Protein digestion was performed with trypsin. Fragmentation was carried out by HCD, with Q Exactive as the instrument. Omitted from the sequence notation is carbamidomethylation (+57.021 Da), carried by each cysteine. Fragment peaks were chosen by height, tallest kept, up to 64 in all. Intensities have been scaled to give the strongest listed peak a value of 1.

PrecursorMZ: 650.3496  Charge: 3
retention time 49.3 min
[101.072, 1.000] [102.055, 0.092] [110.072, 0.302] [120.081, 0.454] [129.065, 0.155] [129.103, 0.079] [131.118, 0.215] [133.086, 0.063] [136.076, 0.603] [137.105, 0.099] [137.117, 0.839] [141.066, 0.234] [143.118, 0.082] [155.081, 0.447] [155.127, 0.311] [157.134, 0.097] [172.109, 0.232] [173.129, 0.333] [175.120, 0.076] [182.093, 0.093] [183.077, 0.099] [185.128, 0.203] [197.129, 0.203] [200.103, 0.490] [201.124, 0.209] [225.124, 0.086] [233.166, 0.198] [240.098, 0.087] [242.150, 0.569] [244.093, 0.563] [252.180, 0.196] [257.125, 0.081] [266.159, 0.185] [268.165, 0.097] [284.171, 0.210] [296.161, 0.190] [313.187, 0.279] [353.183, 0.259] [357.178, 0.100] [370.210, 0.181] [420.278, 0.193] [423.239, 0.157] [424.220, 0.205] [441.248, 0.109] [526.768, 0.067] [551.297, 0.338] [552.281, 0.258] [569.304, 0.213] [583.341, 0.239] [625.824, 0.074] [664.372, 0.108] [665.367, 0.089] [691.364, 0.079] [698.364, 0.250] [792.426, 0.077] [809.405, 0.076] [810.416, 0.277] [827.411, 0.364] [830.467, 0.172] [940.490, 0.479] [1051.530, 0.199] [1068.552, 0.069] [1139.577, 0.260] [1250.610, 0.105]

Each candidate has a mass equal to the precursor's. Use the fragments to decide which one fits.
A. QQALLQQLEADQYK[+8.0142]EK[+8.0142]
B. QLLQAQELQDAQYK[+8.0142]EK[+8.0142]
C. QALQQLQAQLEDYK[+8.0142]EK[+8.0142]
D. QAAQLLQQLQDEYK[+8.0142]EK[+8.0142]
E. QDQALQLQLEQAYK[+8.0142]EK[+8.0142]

Option C: QALQQLQAQLEDYK[+8.0142]EK[+8.0142].

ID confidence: very high
Fragment assignments: a1 = 101.072 | imm(E) = 102.055 | imm(Y) = 136.076 | y1-H2O = 137.117 | y1 = 155.127 | internal AL-CO = 157.134 | a2 = 172.109 | b2-H2O = 182.093 | b2-NH3 = 183.077 | internal AL = 185.128 | b2 = 200.103 | internal LQ = 242.150 | internal QQ = 257.125 | y2-H2O = 266.159 | y2 = 284.171 | b3-NH3 = 296.161 | b3 = 313.187 | internal LQQ = 370.210 | y3 = 420.278 | b4-H2O = 423.239 | b4-NH3 = 424.220 | b4 = 441.248 | b5-H2O = 551.297 | b5-NH3 = 552.281 | b5 = 569.304 | y4 = 583.341 | b6-H2O = 664.372 | b6-NH3 = 665.367 | y5 = 698.364 | b7-H2O = 792.426 | y6-H2O = 809.405 | y13-NH3^2+ = 810.416 | y6 = 827.411 | y7 = 940.490 | y8-NH3 = 1051.530 | y8 = 1068.552 | y10-NH3 = 1250.610